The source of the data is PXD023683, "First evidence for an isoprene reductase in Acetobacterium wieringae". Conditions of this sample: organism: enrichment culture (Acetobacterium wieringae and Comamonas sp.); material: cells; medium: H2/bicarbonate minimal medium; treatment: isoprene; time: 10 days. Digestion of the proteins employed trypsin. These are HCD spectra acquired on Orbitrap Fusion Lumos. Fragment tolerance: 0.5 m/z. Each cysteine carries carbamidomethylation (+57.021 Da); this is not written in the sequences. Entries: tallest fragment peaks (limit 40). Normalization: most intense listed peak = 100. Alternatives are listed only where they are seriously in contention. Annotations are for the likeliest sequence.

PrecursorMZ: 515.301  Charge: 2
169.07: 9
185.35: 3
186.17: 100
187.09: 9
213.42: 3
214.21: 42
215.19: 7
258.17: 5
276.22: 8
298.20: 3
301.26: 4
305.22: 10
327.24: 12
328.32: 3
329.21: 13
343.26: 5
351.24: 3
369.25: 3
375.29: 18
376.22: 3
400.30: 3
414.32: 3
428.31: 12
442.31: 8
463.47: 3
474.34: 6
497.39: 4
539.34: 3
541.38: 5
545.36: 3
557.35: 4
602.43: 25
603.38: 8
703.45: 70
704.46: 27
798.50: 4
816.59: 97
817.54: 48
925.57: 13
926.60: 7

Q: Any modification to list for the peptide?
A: The answer is no.

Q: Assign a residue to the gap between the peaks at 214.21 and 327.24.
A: Subtraction gives 113.03, which matches the residue mass of leucine or isoleucine (L/I) (113.08).

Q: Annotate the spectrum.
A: y2 +EK 276.22, y3 +V 375.29, y4 +V 474.34, y5 +A 545.36, y6 +G 602.43, y7 +T 703.45, y8 +I 816.59, b2 +NV 214.21, b3 +I 327.24, b4 +T 428.31, y2-H2O 258.17, y7-H2O^2 343.26, y8-H2O 798.50, b6-NH3 539.34, a2 186.17, a4 400.30, y3+i 376.22, y6+i 603.38, y7+i 704.46, y8+i 817.54

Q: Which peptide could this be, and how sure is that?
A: NVITGAVVEK
Reliability: 99%